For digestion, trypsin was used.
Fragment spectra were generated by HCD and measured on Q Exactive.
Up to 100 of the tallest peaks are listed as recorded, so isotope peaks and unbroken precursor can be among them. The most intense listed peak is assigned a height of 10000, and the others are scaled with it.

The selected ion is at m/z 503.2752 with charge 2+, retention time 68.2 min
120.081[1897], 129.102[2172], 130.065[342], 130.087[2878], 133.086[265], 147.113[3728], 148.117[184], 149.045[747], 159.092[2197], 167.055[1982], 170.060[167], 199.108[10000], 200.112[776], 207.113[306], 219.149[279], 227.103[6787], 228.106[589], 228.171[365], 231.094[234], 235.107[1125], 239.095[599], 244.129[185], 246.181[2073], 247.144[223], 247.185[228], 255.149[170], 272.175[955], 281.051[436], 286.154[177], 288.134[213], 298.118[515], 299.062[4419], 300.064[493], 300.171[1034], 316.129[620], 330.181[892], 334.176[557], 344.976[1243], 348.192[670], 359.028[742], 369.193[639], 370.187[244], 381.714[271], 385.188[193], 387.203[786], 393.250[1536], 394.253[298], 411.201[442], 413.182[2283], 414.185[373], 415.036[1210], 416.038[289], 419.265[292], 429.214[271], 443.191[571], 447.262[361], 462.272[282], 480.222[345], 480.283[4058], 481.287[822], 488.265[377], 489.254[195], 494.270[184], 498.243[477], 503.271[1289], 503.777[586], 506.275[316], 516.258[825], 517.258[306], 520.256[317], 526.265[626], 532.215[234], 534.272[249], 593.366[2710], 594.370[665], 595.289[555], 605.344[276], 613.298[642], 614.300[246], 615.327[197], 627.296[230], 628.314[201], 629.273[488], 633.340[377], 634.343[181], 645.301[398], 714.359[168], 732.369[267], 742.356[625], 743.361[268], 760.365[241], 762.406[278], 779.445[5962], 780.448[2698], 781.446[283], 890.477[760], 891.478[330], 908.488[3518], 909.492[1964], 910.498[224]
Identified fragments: 120.081 Imm-F, 129.102 y_1-H2O, 130.087 y_1-NH3, 147.113 y_1, 148.117 y_1 M+1, 159.092 Imm-W, 199.108 a_2, 200.112 a_2 M+1, 207.113 int SF-CO, 219.149 int FV-CO, 227.103 b_2, 228.106 b_2 M+1, 228.171 y_2-H2O, 235.107 int SF, 246.181 y_2, 247.144 int FV, 247.185 y_2 M+1, 272.175 int WL-CO, 288.134 int EW-CO, 298.118 int EW-H2O, 300.171 int WL, 316.129 int EW, 330.181 int LSF-H2O, 334.176 int SFV, 348.192 int LSF, 369.193 int WLS-H2O, 381.714 y_6-NH3 2+, 385.188 a_3, 387.203 int WLS, 393.250 y_3, 394.253 y_3 M+1, 411.201 int EWL-H2O, 413.182 b_3, 414.185 b_3 M+1, 429.214 int EWL, 447.262 int LSFV, 462.272 y_4-H2O, 480.283 y_4, 481.287 y_4 M+1, 494.270 precursor-H2O 2+, 503.271 precursor 2+, 503.777 precursor 2+ M+1, 526.265 b_4, 534.272 int WLSF, 593.366 y_5, 594.370 y_5 M+1, 595.289 b_5-H2O, 613.298 b_5, 614.300 b_5 M+1, 732.369 a_6, 742.356 b_6-H2O, 743.361 b_6-H2O M+1, 760.365 b_6, 779.445 y_6, 780.448 y_6 M+1, 781.446 y_6 M+2, 890.477 y_7-H2O, 891.478 y_7-H2O M+1, 908.488 y_7, 909.492 y_7 M+1, 910.498 y_7 M+2
Suggested sequence: PEWLSFVK [very high, 99%]
Calculated monoisotopic mass: 1004.5331 Da
Matched intensity: 79%
Cleavages seen: 7 of 7
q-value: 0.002
Observed mass: 1004.536 Da
Stretches of unproven order: none